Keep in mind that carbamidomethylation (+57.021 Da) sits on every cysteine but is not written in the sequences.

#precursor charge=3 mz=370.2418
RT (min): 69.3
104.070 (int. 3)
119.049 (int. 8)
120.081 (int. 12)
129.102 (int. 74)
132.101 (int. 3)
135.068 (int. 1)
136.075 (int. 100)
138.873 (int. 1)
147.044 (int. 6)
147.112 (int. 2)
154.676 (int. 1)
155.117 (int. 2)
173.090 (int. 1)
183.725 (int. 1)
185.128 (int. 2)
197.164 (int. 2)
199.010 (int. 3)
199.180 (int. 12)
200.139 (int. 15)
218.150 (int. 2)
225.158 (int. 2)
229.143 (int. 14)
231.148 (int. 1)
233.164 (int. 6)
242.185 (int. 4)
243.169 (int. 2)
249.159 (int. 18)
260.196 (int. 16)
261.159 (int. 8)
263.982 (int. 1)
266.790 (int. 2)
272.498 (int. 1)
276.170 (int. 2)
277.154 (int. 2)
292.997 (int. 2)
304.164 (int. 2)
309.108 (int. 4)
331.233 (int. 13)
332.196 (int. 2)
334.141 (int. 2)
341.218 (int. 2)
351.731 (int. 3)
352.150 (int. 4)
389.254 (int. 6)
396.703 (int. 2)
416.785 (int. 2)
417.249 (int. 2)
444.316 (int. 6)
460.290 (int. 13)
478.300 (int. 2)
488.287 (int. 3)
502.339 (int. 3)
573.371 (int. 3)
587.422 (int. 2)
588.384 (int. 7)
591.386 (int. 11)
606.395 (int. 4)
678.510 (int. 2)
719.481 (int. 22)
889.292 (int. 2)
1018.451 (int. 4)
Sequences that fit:
1) YLIKFLAKL (confidence 99%)
Modified residues: none
Calculated mass: 1107.7056 Da
Precursor mass error: -1.8 ppm
Source protein: Rho GTPase-activating protein 17 (ARHGAP17, Q68EM7)
Measured neutral mass: 1107.704 Da
Residues the ladder does not order: Y1-L2
Ions assigned: immonium Y (136.075), y6 (719.481), a2 (249.159), y2 (260.196), int AK (200.139), int KFLA (460.290), y3 (331.233), immonium F (120.081), y5 (591.386), int FL (261.159), int FL-CO (233.164), y4 (444.316), int IKF (389.254), y2-H2O (242.185), y1 (132.101), y6-NH3 2+ (351.731), int LIKF (502.339), y2-NH3 (243.169), int FLA (332.196), int KF (276.170), b2 (277.154), y7 2+ (416.785), int LA (185.128)

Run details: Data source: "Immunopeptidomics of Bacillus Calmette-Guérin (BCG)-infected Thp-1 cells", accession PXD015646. Protease treatment was omitted before the peptides were measured. The instrument was Orbitrap Fusion Lumos.